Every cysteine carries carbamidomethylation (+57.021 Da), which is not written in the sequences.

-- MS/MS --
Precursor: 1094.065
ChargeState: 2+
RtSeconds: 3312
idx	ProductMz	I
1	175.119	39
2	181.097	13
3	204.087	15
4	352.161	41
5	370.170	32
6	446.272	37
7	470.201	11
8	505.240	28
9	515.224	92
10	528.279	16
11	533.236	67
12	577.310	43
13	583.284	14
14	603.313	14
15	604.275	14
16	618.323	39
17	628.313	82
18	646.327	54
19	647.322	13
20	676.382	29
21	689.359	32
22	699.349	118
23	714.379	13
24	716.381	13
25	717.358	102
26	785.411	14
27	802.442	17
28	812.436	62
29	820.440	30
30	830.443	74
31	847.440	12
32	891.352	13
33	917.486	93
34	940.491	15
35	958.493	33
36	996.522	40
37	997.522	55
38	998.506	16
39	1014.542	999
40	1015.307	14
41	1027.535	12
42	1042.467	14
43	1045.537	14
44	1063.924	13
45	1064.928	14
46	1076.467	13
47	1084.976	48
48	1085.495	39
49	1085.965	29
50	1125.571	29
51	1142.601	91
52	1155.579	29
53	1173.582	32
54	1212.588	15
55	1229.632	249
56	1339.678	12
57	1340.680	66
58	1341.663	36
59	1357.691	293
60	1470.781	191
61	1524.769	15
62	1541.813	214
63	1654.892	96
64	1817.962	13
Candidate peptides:
* GGGPTYLAIQSQPPGSVMGSLR[+14.0157] 45%
Observed mass: 2186.115 Da
Annotated peaks: 352.161 = b5-H2O+, 370.170 = b5+, 446.272 = y4+, 505.240 = a6+, 515.224 = b6-H2O+, 533.236 = b6+, 577.310 = y5+, 618.323 = a7+, 628.313 = b7-H2O+, 646.327 = b7+, 676.382 = y6+, 689.359 = a8+, 699.349 = b8-H2O+, 717.358 = b8+, 802.442 = a9+, 812.436 = b9-H2O+, 820.440 = y8+, 830.443 = b9+, 917.486 = y9+, 940.491 = b10-H2O+, 958.493 = b10+, 996.522 = y10-H2O+, 997.522 = y10-NH3+, 1014.542 = y10+, 1027.535 = b11-H2O+, 1045.537 = b11+, 1125.571 = y11-NH3+, 1142.601 = y11+, 1155.579 = b12-H2O+, 1173.582 = b12+, 1212.588 = y12-NH3+, 1229.632 = y12+, 1339.678 = y13-H2O+, 1340.680 = y13-NH3+, 1357.691 = y13+, 1470.781 = y14+, 1524.769 = y15-NH3+, 1541.813 = y15+, 1654.892 = y16+, 1817.962 = y17+

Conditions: Cleaved with trypsin. Mass spectrometer used: Q Exactive HF.